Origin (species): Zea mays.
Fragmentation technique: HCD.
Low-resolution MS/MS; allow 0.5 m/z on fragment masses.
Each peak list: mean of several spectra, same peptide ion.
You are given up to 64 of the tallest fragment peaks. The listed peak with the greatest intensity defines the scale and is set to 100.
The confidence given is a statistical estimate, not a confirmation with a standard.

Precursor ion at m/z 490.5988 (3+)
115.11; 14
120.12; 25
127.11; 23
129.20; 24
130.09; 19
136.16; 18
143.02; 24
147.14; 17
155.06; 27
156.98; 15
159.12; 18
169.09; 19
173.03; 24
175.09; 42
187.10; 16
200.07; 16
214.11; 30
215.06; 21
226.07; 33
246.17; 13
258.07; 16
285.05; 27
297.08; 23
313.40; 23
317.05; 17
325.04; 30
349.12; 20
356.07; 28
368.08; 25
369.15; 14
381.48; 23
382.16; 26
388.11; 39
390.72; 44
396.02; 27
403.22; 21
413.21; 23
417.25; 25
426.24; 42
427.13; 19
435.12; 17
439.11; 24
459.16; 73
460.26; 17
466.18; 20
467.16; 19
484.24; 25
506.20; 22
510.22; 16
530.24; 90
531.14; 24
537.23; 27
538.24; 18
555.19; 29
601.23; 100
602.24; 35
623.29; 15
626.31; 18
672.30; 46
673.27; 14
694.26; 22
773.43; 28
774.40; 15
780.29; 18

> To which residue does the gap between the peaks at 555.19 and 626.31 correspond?
They sit 71.12 apart, and that matches alanine (A) (residue mass 71.04).

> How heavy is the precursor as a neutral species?
The m/z less the proton mass (1.00728), all multiplied by 3, is 1468.775 Da.

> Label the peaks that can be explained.
y1 +R 175.09 | y2 +A 246.17 | y3 +A 317.05 | y4 +A 388.11 | y5 +A 459.16 | y6 +A 530.24 | y7 +A 601.23 | y8 +A 672.30 | y9 +T 773.43 | b2 +QA 200.07 | b5 +AAA 413.21 | b6 +A 484.24 | b7 +A 555.19 | b8 +A 626.31 | b9++ +A 349.12 | b11++ +TA 435.12 | b13++ +AA 506.20 | b4-NH3 325.04 | b6-H2O 466.18 | b7-H2O 537.23 | b10-H2O 780.29 | b10-H2O++ 390.72 | b11-H2O++ 426.24 | y5 M+1 460.26 | y6 M+1 531.14 | y7 M+1 602.24 | y8 M+1 673.27 | y9 M+1 774.40

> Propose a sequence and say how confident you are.
QAAAAAAAATAAAAAAAR (prob. 99%)

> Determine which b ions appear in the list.
b2, b5, b6, b7, b8, b9, b11 and b13.